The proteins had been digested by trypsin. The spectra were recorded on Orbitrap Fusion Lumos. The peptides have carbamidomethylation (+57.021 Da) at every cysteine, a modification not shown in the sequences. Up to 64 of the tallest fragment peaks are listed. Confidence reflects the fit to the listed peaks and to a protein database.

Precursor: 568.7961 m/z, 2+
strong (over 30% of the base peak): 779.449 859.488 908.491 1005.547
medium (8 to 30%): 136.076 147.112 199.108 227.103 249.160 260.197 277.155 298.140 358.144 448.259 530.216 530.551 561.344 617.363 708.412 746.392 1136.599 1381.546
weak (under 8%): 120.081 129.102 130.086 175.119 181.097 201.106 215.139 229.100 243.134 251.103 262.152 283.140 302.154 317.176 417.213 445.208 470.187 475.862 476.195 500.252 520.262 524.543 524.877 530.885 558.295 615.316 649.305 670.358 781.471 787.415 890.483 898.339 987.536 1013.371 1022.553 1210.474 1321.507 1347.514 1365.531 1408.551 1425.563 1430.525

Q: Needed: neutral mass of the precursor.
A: With 1.00728 as the proton mass, (m/z − 1.00728) × 2 = 1135.578 Da.

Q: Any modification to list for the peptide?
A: No.

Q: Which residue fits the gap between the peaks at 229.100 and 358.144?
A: The observed gap, 129.044, agrees with the residue mass of glutamate (E), 129.043.

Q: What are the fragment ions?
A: 147.112 [y1 +K]; 260.197 [y2 +L]; 448.259 [y4 +GM]; 561.344 [y5 +I]; 708.412 [y6 +F]; 779.449 [y7 +A]; 908.491 [y8 +E]; 1005.547 [y9 +P]; 229.100 [b2 +MP]; 358.144 [b3 +E]; 129.102 [y1-H2O]; 130.086 [y1-NH3]; 890.483 [y8-H2O]; 987.536 [y9-H2O]; 201.106 [a2]; 199.108 [int. PE-CO]; 227.103 [int. PE]; 298.140 [int. PEA]; 302.154 [int. IGM]; 445.208 [int. PEAF]; 558.295 [int. PEAFI]; 615.316 [int. PEAFIG]; 120.081 [imm. F]

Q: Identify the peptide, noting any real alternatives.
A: MPEAFIGMLK (very strong, 99%)

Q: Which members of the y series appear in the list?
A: y1, y2, y4, y5, y6, y7, y8 and y9.

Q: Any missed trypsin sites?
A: It has none.

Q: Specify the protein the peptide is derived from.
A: Prostaglandin reductase 1 (g.15694, A0A1B6H016, Cuerna arida), residues 319 to 328.

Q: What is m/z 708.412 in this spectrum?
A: The annotation at m/z 708.412 is y6, which stands for the last 6 residues (FIGMLK), charge 1+.